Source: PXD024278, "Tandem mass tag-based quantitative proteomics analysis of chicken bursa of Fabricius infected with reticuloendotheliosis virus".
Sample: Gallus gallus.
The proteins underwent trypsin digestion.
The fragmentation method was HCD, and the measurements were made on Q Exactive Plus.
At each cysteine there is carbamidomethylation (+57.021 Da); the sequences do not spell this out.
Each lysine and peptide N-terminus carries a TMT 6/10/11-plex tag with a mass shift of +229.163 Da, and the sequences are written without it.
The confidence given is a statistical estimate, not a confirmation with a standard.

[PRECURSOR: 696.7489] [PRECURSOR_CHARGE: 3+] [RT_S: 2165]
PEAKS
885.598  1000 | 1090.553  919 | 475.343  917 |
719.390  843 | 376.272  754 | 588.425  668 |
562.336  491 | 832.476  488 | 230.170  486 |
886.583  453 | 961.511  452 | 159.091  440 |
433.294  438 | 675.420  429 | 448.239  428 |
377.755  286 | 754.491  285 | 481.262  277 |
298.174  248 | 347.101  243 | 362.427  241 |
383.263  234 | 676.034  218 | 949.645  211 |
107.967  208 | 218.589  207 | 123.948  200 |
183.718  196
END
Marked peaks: y1 376.272 | y2 475.343 | y3 588.425 | y6 885.598 | b1 448.239 | b4 719.390 | b5 832.476 | b6 961.511 | b7 1090.553 | IPS internal 298.174 | imm(W) 159.091 | whole tag 230.170
Proposed peptide: W[Dioxidation]VTALEEIPSLIVK
Chance of being right: 90%
Other possibilities: none
PTMs: dioxidation on W1; Molecular formula: C92[13C]8H164N18[15N]2O27; Monoisotopic mass: 2087.2284 Da; Precursor mass error: -1.7 ppm; Bond coverage: 9 of 13; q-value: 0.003